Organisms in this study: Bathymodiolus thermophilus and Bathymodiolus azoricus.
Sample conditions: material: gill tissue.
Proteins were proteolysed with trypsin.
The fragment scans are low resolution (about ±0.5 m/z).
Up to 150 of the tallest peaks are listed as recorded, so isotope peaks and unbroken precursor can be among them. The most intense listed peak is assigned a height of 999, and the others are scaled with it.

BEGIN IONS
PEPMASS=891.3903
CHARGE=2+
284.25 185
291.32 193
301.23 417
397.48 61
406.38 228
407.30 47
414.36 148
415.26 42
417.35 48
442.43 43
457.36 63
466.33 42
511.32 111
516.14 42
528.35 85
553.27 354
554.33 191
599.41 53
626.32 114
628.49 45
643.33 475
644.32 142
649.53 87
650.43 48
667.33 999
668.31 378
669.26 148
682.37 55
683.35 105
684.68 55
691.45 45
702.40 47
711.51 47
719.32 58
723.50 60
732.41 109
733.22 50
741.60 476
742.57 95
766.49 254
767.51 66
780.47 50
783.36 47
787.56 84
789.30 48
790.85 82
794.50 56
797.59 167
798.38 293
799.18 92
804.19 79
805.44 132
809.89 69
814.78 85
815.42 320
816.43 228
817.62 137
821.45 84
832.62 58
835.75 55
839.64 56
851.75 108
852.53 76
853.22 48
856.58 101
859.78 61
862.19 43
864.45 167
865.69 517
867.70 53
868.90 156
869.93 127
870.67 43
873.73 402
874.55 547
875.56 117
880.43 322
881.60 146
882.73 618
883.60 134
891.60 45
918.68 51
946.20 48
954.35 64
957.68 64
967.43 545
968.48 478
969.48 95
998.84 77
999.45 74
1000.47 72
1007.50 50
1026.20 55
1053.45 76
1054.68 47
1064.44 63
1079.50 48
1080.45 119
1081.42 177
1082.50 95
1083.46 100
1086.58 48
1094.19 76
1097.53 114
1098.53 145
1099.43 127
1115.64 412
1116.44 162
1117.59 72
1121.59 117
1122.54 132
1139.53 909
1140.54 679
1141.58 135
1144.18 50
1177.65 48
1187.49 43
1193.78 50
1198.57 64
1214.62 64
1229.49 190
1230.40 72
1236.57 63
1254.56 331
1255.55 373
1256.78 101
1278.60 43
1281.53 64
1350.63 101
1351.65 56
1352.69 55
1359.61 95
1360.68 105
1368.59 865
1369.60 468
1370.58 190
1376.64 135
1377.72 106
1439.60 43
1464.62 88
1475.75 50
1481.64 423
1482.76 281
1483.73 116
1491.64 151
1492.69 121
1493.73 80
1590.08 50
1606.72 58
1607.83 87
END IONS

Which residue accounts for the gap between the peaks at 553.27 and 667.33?
The residue matching the gap of 114.06 is asparagine (N), residue mass 114.04.

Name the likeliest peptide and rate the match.
WNINDGDSNVNFDGSK [99%]

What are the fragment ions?
291.32: y3; 553.27: y5; 667.33: y6; 766.49: y7; 880.43: y8; 967.43: y9; 1082.50: y10; 1139.53: y11; 1254.56: y12; 1368.59: y13; 1481.64: y14; 741.60: y14^2+; 301.23: b2; 414.36: b3; 528.35: b4; 643.33: b5; 815.42: b7; 1115.64: b10; 1229.49: b11; 1376.64: b12; 1491.64: b13; 1064.44: y10-H2O; 1122.54: y11-NH3; 1236.57: y12-H2O; 1350.63: y13-H2O; 1464.62: y14-NH3; 511.32: b4-NH3; 626.32: b5-NH3; 682.37: b6-H2O; 683.35: b6-NH3; 999.45: b9-NH3; 1097.53: b10-H2O; 1098.53: b10-NH3; 1359.61: b12-NH3; 798.38: b7-NH3 or y15^2+; 882.73: p-H2O^2+; 415.26: b3 isotope; 644.32: b5 isotope; 668.31: y6 isotope; 767.51: y7 isotope; 881.60: y8 isotope; 1099.43: b10-NH3 isotope; 1140.54: y11 isotope; 1230.40: b11 isotope; 1369.60: y13 isotope; 1377.72: b12 isotope; 1482.76: y14 isotope; 1492.69: b13 isotope

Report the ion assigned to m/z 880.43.
The ion at m/z 880.43 is y8, corresponding to the last 8 residues (NVNFDGSK), charge 1+.

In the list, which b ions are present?
b2, b3, b4, b5, b7, b10, b11, b12 and b13.